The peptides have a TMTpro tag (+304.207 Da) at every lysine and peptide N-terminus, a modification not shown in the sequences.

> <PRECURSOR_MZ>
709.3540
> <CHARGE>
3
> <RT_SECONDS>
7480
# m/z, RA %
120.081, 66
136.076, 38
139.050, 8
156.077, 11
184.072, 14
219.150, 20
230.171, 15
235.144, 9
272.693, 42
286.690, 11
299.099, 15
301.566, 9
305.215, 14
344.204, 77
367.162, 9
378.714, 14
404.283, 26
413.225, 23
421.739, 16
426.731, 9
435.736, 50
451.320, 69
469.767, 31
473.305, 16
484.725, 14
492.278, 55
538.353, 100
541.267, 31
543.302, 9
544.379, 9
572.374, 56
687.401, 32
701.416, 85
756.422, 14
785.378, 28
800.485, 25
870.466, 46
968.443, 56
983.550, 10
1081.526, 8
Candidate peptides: {"VS(ph)VDS(ph)NLFVYSK": "99%"}
PTMs: phosphorylation on S2 and phosphorylation on S5 | Elemental formula: C78[13C]14H148N16[15N]4O32P2 | Neutral mass: 2125.040 Da | Residues whose order the peaks leave open: S2-D4, S5-F8
Assignments:
120.081 → F immonium
136.076 → Y immonium
305.215 → cleaved tag
404.283 → b1
451.320 → y1
473.305 → b2-H3PO4
538.353 → y2
572.374 → b3-H3PO4
687.401 → b4-H3PO4
701.416 → y3
785.378 → b4
800.485 → y4
968.443 → b6-H3PO4
1081.526 → b7-H3PO4

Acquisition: This sample is of Mus musculus origin. Recorded for this sample: material: brain. Cleaved with trypsin. Which instrument and fragmentation? Q Exactive HF and HCD.